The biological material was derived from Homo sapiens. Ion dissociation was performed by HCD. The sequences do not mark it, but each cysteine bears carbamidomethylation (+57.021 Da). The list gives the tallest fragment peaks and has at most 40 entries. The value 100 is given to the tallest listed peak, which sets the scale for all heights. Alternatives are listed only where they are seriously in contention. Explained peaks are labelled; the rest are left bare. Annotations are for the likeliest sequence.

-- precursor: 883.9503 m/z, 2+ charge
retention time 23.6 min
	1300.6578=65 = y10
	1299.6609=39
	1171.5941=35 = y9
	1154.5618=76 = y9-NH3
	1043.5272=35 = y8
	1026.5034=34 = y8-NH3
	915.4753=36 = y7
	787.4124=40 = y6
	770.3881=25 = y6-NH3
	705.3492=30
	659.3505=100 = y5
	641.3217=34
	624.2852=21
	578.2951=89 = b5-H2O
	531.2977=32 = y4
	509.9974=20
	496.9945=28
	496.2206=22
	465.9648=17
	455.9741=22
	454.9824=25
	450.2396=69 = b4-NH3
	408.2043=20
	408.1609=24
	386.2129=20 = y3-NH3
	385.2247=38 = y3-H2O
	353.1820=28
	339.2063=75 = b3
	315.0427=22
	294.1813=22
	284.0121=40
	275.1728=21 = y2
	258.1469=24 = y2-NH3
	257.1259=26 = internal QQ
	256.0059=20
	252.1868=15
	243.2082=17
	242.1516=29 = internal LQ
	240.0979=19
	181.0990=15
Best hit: PLQQQ[+0.9840]QQQQQQQQK (favoured, 65%); PLQQ[+0.9840]QQQQQQQQQK (outside chance, 30%)
Same sequence; the site is what is uncertain.